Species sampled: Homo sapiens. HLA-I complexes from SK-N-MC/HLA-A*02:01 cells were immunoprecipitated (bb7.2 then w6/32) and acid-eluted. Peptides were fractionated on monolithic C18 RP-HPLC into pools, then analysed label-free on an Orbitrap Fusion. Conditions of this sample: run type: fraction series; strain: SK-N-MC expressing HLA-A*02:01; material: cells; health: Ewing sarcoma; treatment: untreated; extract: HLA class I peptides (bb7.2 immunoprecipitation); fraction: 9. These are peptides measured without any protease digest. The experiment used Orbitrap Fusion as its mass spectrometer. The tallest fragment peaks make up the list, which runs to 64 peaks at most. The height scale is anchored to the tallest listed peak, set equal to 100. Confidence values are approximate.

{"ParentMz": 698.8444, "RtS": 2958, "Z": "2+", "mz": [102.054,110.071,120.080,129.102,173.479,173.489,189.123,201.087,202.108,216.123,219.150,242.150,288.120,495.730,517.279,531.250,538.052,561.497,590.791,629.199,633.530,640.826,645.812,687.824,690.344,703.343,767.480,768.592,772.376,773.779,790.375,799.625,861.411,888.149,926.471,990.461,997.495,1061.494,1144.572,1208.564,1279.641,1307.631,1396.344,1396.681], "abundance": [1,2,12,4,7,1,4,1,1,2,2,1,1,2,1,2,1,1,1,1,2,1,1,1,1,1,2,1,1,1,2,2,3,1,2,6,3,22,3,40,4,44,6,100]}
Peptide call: KM(+15.99)LQGESAEAFVA
Estimated confidence: confident
Modifications: oxidation on M2
Elemental formula: C60H97N15O21S
Error: +2.7 ppm
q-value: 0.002
From protein: U3 small nucleolar RNA-associated protein 6 homolog (UTP6, Q9NYH9)
Protein's organism: Homo sapiens
Measured neutral mass: 1395.674 Da
Order taken from the database: K1-Q4, G5-E6
Ion assignments: 102.054 = Imm-E, 120.080 = Imm-F, 189.123 = y2, 201.087 = int AE, 242.150 = int LQ, 288.120 = int ESA, 495.730 = b9^2+, 517.279 = b4, 531.250 = b10^2+, 645.812 = b12-NH3^2+, 703.343 = b6, 790.375 = b7, 861.411 = b8, 990.461 = b9, 997.495 = b10-CH4SO, 1061.494 = b10, 1208.564 = b11, 1279.641 = a12, 1307.631 = b12, 1396.681 = p